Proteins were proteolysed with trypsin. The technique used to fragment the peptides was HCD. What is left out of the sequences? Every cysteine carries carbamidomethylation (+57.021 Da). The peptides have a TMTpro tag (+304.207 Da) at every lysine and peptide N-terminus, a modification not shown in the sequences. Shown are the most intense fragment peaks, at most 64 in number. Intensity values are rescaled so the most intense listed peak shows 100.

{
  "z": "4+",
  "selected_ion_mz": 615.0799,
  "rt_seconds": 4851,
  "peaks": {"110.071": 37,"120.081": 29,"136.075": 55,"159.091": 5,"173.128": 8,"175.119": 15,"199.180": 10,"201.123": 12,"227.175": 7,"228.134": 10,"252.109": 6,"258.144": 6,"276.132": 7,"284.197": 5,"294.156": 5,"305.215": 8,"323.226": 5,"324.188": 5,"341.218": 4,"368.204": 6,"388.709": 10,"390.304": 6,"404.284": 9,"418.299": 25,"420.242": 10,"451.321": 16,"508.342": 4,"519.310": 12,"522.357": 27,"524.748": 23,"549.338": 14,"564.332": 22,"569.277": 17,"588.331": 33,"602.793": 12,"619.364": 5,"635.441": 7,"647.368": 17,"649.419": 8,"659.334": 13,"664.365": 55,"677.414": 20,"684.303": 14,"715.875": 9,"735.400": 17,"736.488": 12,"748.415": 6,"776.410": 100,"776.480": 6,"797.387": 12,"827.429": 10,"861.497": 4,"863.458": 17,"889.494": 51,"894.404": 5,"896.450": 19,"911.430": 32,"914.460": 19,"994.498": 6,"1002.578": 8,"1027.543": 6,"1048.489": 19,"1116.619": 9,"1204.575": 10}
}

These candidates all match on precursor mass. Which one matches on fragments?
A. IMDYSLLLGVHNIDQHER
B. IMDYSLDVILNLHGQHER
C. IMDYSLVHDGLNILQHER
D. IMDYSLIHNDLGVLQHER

Selected: A, IMDYSLLLGVHNIDQHER.

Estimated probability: 99%
Fragment annotation: 110.071 (Imm-H), 136.075 (Imm-Y), 173.128 (int(SL-CO)), 175.119 (y1), 199.180 (int(LL-CO)), 201.123 (int(SL)), 227.175 (int(LL)), 228.134 (int(NI)), 252.109 (int(HN)), 284.197 (int(LLG)), 294.156 (int(GVH)), 305.215 (whole tag), 390.304 (a1), 418.299 (b1), 524.748 (y8^2), 549.338 (b2), 569.277 (y4), 602.793 (y10^2), 659.334 (y11^2), 664.365 (b3), 684.303 (y5), 715.875 (y12^2), 797.387 (y6), 827.429 (b4), 894.404 (y7-NH3), 896.450 (b5-H2O), 911.430 (y7), 914.460 (b5), 1027.543 (b6), 1048.489 (y8), 1204.575 (y10)